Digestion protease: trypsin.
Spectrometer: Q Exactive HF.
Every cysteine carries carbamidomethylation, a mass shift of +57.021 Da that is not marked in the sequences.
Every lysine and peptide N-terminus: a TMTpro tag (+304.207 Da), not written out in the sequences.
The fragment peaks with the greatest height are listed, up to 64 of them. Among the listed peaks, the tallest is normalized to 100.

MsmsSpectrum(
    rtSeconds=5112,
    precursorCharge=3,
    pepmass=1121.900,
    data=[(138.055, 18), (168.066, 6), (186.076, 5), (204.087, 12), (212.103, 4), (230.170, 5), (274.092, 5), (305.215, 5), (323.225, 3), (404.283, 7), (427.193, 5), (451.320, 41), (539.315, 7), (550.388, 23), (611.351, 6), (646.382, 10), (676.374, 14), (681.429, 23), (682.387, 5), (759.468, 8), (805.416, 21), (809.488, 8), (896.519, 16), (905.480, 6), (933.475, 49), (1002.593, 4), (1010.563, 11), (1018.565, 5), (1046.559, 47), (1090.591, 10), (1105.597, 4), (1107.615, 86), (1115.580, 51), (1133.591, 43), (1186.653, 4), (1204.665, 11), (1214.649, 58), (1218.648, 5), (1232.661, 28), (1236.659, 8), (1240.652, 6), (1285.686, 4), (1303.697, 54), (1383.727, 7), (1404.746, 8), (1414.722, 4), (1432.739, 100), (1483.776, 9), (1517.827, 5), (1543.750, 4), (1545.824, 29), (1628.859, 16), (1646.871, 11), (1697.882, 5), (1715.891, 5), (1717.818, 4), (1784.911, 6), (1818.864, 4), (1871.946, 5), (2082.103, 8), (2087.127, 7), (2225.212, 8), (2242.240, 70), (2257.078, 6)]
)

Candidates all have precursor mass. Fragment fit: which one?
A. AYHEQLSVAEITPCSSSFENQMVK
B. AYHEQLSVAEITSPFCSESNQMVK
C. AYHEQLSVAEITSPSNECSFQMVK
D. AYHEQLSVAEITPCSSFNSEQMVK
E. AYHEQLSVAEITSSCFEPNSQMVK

AYHEQLSVAEITSSCFEPNSQMVK, option E. Matched b and y ions stand at 17 for A, 18 for B, 17 for C, 17 for D and 24 for E.

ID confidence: firm, 99%
Labelled peaks: 451.320 [y1 +K]; 550.388 [y2 +V]; 681.429 [y3 +M]; 809.488 [y4 +Q]; 896.519 [y5 +S]; 1010.563 [y6 +N]; 1107.615 [y7 +P]; 1236.659 [y8 +E]; 1383.727 [y9 +F]; 1543.750 [y10 +C]; 1717.818 [y12 +SS]; 1818.864 [y13 +T]; 539.315 [b2 +AY]; 676.374 [b3 +H]; 805.416 [b4 +E]; 933.475 [b5 +Q]; 1046.559 [b6 +L]; 1133.591 [b7 +S]; 1232.661 [b8 +V]; 1303.697 [b9 +A]; 1432.739 [b10 +E]; 1545.824 [b11 +I]; 1646.871 [b12 +T]; 2257.078 [b17]; 1090.591 [y7-NH3]; 1218.648 [y8-H2O]; 1115.580 [b7-H2O]; 1214.649 [b8-H2O]; 1285.686 [b9-H2O]; 1414.722 [b10-H2O]; 1628.859 [b12-H2O]; 1715.891 [b13-H2O]; 905.480 [a5]; 1018.565 [a6]; 1105.597 [a7]; 1204.665 [a8]; 1404.746 [a10]; 1517.827 [a11]; 212.103 [internal-PN]; 427.193 [internal-PNSQ]; 305.215 [tag ion]